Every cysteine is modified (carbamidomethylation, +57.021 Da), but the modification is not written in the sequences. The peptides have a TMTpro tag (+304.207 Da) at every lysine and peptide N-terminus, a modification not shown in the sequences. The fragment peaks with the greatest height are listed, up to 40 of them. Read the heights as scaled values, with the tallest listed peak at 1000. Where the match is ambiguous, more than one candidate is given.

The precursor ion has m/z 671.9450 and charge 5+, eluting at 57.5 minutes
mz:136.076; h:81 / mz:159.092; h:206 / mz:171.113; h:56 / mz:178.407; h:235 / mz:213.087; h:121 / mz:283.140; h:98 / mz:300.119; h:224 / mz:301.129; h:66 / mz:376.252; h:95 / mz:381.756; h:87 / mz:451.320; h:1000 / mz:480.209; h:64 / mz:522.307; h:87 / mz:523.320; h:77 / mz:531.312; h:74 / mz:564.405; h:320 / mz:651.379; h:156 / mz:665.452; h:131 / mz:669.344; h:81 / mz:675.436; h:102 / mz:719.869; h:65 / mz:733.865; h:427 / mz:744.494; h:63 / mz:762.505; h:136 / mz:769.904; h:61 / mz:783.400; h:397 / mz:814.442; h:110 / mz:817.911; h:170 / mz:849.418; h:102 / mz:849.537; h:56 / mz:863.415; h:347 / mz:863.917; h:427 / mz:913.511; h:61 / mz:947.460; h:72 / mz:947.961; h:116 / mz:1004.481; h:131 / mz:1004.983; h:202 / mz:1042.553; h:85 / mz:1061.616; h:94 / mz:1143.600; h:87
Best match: AFQYVETHGEVCPANWTPDSPTIK (confident, 99%)
PTMs: only the fixed ones | Molecular formula: C139[13C]14H229N33[15N]4O45S | Cleavages seen: 19 of 23 | Protein match: Thioredoxin-dependent peroxide reductase, mitochondrial (PRDX3, P30048) | Observed mass: 3354.689 Da
Labelled peaks:
ion	m/z
Y immonium	136.076
W immonium	159.092
internal PD	213.087
internal PAN	283.140
internal PDS	300.119
internal NW	301.129
b1	376.252
y4^2	381.756
y1	451.320
y7-H2O^2	522.307
b2	523.320
y7^2	531.312
y2	564.405
b3	651.379
y3	665.452
b9^2	669.344
b10^2	733.865
y4-H2O	744.494
y4	762.505
b11^2	783.400
b4	814.442
y5	849.537
b12^2	863.415
b12^2 13C	863.917
b5	913.511
b14^2	947.460
b14^2 13C	947.961
b15^2	1004.481
b15^2 13C	1004.983
b6	1042.553
y7	1061.616
b7	1143.600

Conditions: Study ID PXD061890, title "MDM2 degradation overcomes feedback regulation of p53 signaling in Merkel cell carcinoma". Species of origin: Homo sapiens. Cells lysed in 8 M urea/EPPS, reduced (TCEP), alkylated (iodoacetamide), methanol-chloroform precipitated, trypsin digested, TMT labelled and fractionated; analysed on Orbitrap Fusion Lumos. The proteins had been digested by trypsin. Fragment spectra were generated by HCD and measured on Orbitrap Fusion Lumos.